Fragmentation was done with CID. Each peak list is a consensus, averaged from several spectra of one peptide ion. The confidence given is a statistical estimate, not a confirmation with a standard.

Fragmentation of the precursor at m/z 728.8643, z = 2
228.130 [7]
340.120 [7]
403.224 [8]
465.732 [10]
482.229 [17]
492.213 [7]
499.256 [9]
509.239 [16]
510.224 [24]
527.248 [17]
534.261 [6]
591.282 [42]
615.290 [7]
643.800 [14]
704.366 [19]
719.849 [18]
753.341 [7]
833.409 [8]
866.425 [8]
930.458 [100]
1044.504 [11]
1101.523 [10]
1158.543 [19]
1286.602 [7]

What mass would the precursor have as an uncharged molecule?
Taking the proton mass 1.00728 off the m/z and then multiplying by 2 gives 1455.714 Da.

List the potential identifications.
GLGAGGNPEIGMNAAK [confident, 99%]

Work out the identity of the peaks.
228.130: b3; 403.224: y4; 465.732: y9^2+; 499.256: a7; 509.239: b7-H2O; 510.224: b7-NH3; 527.248: b7; 534.261: y5; 591.282: y6; 615.290: y13^2+; 643.800: y14^2+; 704.366: y7; 719.849: precursor-H2O^2+; 753.341: b9; 833.409: y8; 866.425: b10; 930.458: y9; 1044.504: y10; 1101.523: y11; 1158.543: y12; 1286.602: y14

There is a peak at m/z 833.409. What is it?
The signal at m/z 833.409 is annotated y8: the last 8 residues (EIGMNAAK), charge 1+.